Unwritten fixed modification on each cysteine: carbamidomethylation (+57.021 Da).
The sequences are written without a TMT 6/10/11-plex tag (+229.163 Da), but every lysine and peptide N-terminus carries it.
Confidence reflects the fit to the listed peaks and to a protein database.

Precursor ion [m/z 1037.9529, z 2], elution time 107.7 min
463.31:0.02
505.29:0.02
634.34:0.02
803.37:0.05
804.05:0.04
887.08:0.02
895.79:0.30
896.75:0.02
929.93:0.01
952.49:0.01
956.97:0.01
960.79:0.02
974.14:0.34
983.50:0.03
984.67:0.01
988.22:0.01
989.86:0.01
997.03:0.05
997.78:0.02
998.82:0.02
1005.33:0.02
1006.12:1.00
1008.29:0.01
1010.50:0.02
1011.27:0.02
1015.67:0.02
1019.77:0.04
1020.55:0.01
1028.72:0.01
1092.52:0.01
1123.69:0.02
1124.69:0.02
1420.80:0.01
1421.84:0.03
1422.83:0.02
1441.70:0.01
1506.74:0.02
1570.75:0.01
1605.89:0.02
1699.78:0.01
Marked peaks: 505.29 (b2); 634.34 (b3); 983.50 (b6); 984.67 (b6 M+1)
Proposed sequence: CDEGYESGFM[+15.9949]M[+15.9949]MK
Estimated probability: 45%
Could also be: CDEGYESGFM[+15.9949]MM[+15.9949]K (35%); CDEGYESGFMM[+15.9949]M[+15.9949]K (10%)
Too few site-determining ions to place the modification firmly.
Organism: Mus musculus

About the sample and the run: The sample comes from Mus musculus. Digestion of the proteins employed trypsin. Setup: Orbitrap Fusion Lumos, CID. Fragment m/z values are accurate only to about 0.5.